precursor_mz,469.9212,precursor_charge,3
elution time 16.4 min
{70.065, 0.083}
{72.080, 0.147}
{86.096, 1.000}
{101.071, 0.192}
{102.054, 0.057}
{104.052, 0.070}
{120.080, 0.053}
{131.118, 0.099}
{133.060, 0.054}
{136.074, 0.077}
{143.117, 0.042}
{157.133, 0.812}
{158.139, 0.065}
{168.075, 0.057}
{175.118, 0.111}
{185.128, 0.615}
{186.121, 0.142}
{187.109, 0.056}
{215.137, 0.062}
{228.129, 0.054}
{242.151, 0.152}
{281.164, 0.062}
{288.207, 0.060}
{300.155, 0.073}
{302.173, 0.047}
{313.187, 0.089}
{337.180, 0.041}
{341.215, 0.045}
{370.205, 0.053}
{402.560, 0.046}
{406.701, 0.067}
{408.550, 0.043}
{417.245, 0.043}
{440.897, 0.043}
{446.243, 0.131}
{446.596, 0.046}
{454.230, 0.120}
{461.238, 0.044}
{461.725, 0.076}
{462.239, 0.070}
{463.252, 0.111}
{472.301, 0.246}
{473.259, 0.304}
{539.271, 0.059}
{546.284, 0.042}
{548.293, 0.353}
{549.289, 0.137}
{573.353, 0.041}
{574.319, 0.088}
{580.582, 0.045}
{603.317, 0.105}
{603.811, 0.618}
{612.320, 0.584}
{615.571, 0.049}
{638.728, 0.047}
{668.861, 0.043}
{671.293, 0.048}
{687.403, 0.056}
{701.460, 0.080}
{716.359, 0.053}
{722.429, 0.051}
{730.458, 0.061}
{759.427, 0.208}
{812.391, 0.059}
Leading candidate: ALQGLLHEEIER (high)
Elemental formula: C61H102N18O20
Theoretical neutral mass: 1406.7518 Da
Matched intensity: 61%
Bond coverage: 8 of 11
Protein match: Methyltransferase domain-containing protein (PP_3777, Q88GE7)
Residues: 235-246
Taxon: Pseudomonas putida
Labelled peaks: [(86.096, "imm(L/I)"), (101.071, "imm(Q)"), (102.054, "imm(E)"), (157.133, "a2"), (175.118, "y1"), (185.128, "b2"), (242.151, "internal LQ"), (313.187, "b3"), (370.205, "b4"), (406.701, "y6^2"), (408.550, "y10^3"), (417.245, "y3"), (446.243, "y11^3"), (454.230, "y7-H2O^2"), (546.284, "y4"), (548.293, "y9^2"), (603.317, "y10-H2O^2"), (603.811, "y10-NH3^2"), (612.320, "y10^2"), (668.861, "y11^2"), (812.391, "y6")]

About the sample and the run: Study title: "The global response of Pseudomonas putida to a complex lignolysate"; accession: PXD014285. Biological source: Pseudomonas putida KT2440. Protein digestion was performed with trypsin. Mass spectrometer used: 6550 iFunnel Q-TOF LC/MS.